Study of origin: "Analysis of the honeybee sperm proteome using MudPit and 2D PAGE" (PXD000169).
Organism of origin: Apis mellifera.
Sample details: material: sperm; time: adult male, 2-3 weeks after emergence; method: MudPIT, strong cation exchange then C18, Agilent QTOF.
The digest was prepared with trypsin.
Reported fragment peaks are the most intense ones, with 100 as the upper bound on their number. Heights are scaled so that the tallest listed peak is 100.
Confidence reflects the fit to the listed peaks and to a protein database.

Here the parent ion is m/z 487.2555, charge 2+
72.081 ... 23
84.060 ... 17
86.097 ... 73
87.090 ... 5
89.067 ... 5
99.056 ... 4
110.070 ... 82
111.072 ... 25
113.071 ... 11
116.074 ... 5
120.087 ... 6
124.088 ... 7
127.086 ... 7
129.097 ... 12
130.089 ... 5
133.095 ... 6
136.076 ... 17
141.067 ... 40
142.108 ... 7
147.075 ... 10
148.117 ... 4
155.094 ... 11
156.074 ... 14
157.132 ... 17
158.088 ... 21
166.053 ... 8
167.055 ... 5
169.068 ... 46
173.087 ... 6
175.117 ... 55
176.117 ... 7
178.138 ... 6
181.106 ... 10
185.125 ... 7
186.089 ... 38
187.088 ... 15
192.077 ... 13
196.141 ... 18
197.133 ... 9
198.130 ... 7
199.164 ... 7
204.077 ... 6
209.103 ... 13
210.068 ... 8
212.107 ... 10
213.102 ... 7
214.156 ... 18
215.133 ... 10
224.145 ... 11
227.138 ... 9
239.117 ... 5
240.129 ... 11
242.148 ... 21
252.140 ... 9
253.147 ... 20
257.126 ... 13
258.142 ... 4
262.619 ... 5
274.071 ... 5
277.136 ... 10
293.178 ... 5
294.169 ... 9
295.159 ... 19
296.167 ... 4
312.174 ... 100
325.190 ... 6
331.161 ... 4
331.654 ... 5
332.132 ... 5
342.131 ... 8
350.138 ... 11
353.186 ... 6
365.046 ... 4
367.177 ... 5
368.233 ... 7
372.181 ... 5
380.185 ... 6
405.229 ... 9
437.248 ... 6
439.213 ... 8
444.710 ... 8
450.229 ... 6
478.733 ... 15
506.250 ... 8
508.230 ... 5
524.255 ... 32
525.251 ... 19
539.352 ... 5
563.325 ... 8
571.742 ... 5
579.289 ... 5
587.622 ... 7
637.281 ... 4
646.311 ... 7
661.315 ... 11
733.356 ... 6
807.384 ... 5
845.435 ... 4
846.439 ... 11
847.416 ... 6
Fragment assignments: 175.117 y1 | 312.174 y2 | 524.255 y4 | 661.315 y5 | 331.161 y5++ | 845.435 y7 | 242.148 b2 | 450.229 b4 | 331.654 b6++ | 158.088 y1-NH3 | 294.169 y2-H2O | 295.159 y2-NH3 | 506.250 y4-H2O | 224.145 b2-H2O | 296.167 b3-NH3 | 214.156 a2 | 478.733 precursor-NH3++ | 350.138 int(HPD) | 86.097 immonium L/I | 110.070 immonium H | 176.117 y1 13C | 525.251 y4 13C
Peptide: QIAHPDHR
Chance of being right: 0.90
Mods: none; Monoisotopic mass: 972.4890 Da; Precursor error: +7.7 ppm; Matched intensity: 41%; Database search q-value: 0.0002; Neutral mass: 972.496 Da; Residues the ladder does not order: P5-D6